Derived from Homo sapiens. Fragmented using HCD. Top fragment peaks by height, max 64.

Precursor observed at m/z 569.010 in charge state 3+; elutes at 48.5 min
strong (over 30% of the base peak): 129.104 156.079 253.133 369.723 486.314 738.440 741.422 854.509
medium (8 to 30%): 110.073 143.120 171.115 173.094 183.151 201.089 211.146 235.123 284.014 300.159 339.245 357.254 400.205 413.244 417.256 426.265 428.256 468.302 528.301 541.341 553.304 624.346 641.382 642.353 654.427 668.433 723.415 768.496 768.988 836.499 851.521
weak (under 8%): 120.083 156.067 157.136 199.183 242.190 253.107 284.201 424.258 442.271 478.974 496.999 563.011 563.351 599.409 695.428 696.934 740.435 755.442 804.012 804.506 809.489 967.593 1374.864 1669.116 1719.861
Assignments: 156.079 is y1 | 253.133 is y2 | 400.205 is y3 | 528.301 is y4 | 641.382 is y5 | 738.440 is y6 | 369.723 is y6++ | 851.521 is y7 | 426.265 is y7++ | 201.089 is b2 | 442.271 is b4 | 642.353 is b6 | 741.422 is b7 | 854.509 is b8 | 967.593 is b9 | 235.123 is y2-H2O | 424.258 is b4-H2O | 553.304 is b5-H2O | 624.346 is b6-H2O | 723.415 is b7-H2O | 836.499 is b8-H2O | 173.094 is a2 | 563.011 is parent-H2O+++ | 143.120 is int(AV-CO) | 171.115 is int(AV) | 183.151 is int(LP-CO) | 211.146 is int(LP) | 242.190 is int(LK) | 284.201 is int(AVI) | 300.159 is int(EAV) | 339.245 is int(PIK) | 413.244 is int(EAVI) | 428.256 is int(KEAV) | 486.314 is int(PIKF) | 110.073 is imm H | 120.083 is imm F
Candidate sequences:
- EALKEAVILPIKFPH (almost certain)
Bond coverage: 11 of 14